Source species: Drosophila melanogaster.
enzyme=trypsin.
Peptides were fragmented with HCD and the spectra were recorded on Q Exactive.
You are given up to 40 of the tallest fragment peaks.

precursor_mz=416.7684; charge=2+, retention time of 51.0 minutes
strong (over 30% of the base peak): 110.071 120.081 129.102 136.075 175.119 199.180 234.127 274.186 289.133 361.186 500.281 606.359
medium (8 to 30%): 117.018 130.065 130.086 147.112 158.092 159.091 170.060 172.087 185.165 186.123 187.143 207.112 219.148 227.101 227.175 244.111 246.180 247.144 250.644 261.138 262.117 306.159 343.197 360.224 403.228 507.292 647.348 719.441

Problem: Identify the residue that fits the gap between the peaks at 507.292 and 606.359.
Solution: Gap 99.067: valine (V), residue mass 99.068.

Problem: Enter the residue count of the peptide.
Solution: 7 residues in total.

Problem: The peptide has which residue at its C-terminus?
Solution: K, that is, lysine.

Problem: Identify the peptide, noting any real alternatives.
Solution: IIVFNVK 99%

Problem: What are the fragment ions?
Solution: a2 (199.180); immonium F (120.081); y5 (606.359); int VFN (361.186); y1-H2O (129.102); y3 (360.224); y4 (507.292); y1 (147.112); b2 (227.175); y2 (246.180); y6 (719.441); y1-NH3 (130.086); y3-NH3 (343.197)

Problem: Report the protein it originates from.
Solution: Protein HBS1 (HBS1, Q9W074), residues 572 to 578.

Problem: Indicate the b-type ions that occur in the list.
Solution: b2.

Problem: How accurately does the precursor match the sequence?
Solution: Referenced to the computed m/z of 416.7682, the error is +0.5 ppm.

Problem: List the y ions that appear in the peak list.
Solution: y1, y2, y3, y4, y5 and y6.